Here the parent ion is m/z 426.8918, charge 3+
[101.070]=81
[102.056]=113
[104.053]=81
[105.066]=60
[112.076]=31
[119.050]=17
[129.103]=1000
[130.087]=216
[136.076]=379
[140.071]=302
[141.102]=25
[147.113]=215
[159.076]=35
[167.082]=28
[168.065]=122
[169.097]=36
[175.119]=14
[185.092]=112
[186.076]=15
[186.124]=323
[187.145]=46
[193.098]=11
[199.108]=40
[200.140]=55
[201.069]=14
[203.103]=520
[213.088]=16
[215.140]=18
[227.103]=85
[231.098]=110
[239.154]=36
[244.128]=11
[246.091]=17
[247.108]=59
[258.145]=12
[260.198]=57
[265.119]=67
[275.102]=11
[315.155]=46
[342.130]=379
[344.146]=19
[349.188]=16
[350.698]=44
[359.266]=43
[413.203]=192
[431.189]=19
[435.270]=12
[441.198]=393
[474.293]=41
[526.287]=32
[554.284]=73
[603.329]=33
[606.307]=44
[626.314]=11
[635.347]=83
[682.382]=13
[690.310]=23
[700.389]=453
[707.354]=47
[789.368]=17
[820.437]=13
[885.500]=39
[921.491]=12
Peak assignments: 147.113 = y1, 260.198 = y2, 359.266 = y3, 474.293 = y4, 700.389 = y6, 350.698 = y6++, 885.500 = y8, 231.098 = b2, 129.103 = y1-H2O, 130.087 = y1-NH3, 682.382 = y6-H2O, 213.088 = b2-H2O, 203.103 = a2, 342.130 = int PED, 344.146 = int EDV, 349.188 = int YGK, 441.198 = int PEDV, 554.284 = int PEDVI, 102.056 = imm(E), 136.076 = imm(Y)
Best hit: TEYGKPEDVIK (very high)
Modifications: none
Elemental formula: C57H91N13O20
Calculated mass: 1277.6503 Da
Share of listed intensity explained: 64%
Bonds covered: 7 of 10
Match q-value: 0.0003
Protein: Ferritin (TPE_0821, S5ZL64)
Location: 78-88
Precursor neutral mass: 1277.654 Da

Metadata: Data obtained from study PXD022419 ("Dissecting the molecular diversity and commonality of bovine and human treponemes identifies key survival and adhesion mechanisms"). Sample details: organism: Treponema pedis; material: cell pellet. The proteins were cleaved with trypsin. Run on Q Exactive.